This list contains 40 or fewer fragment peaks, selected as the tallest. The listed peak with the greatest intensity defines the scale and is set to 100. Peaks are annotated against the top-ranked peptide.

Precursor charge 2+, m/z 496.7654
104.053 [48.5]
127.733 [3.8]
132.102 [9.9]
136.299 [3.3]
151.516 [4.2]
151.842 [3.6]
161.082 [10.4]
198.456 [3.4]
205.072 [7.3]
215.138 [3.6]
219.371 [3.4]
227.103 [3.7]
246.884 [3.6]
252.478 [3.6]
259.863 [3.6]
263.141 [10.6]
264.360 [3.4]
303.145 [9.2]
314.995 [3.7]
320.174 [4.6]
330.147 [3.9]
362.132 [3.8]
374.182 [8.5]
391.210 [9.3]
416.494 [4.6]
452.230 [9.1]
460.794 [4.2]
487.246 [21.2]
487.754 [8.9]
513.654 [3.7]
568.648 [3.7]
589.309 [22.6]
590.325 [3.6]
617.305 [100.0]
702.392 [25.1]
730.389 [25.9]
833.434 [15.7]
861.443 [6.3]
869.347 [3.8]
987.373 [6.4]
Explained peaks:
- y1, 132.102
- y2, 263.141
- b2, 320.174
- b3, 391.210
- b5, 617.305
- b6, 730.389
- b2-NH3, 303.145
- b3-NH3, 374.182
- a5, 589.309
- a6, 702.392
- parent-H2O^2, 487.754
- internal PE, 227.103
- M immonium, 104.053
Best candidate: YRAPEIML (prob. 50%) / YRAPELML (prob. 50%)
Precursor neutral mass: 991.516 Da

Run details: Species: Homo sapiens. Protease treatment was omitted before the peptides were measured. Acquired with HCD fragmentation.